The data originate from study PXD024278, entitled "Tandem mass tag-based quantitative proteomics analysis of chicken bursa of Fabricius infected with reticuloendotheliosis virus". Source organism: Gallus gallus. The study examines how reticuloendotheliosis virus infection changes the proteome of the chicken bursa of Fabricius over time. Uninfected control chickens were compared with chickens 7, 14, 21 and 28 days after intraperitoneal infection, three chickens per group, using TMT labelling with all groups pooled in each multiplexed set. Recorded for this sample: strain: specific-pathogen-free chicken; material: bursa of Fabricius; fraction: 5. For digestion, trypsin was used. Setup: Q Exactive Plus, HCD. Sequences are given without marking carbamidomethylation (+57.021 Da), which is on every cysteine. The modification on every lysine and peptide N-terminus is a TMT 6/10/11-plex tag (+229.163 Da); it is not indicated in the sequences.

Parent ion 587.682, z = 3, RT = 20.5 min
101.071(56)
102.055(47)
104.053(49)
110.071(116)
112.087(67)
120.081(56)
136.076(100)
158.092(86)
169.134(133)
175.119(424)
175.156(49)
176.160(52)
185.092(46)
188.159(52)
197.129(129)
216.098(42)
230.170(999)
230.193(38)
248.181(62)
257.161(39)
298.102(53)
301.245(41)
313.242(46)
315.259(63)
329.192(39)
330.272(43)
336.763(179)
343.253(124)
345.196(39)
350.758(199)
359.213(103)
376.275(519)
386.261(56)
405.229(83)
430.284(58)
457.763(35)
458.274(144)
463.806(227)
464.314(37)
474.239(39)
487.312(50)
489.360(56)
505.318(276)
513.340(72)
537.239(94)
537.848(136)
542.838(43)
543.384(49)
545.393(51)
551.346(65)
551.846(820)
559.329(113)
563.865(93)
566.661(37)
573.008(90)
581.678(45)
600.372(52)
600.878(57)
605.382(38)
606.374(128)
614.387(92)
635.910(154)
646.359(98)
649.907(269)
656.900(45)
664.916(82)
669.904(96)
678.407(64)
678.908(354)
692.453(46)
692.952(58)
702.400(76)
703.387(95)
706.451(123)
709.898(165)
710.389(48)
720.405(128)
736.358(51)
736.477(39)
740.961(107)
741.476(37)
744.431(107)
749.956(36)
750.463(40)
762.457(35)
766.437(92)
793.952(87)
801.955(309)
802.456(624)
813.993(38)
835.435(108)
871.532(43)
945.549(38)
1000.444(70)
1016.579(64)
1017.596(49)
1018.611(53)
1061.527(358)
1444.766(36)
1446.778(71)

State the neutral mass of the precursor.
It is 1760.024 Da, since (m/z − 1.00728) × 3 gives that value.

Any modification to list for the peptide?
No, none to report.

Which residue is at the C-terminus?
Arginine (R).

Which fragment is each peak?
| m/z | ion |
|---|---|
| 175.119 | y1 +R |
| 405.229 | y3 +MV |
| 736.358 | y6 +TTE |
| 835.435 | y7 +V |
| 1061.527 | y9 +PE |
| 709.898 | y10^2 +K |
| 343.253 | b1 +L |
| 350.758 | b2^2 +K |
| 463.806 | b4^2 +PE |
| 513.340 | b5^2 +V |
| 563.865 | b6^2 +T |
| 614.387 | b7^2 +T |
| 678.908 | b8^2 +E |
| 744.431 | b9^2 +M |
| 158.092 | y1-NH3 |
| 257.161 | y2-NH3 |
| 605.382 | b7-H2O^2 |
| 669.904 | b8-H2O^2 |
| 315.259 | a1 |
| 581.678 | prec-H2O^3 |
| 102.055 | imm E |
| 104.053 | imm M |
| 112.087 | imm R-NH3 |
| 230.170 | cleaved tag |

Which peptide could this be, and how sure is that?
LKPEVTTEMVR (confident)

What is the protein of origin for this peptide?
phosphoinositide 5-phosphatase (INPP5B, A0A8V0YD39), residues 358 to 368.

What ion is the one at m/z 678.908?
Assignment for m/z 678.908: b8^2, i.e. the first 8 residues (LKPEVTTE), charge 2+.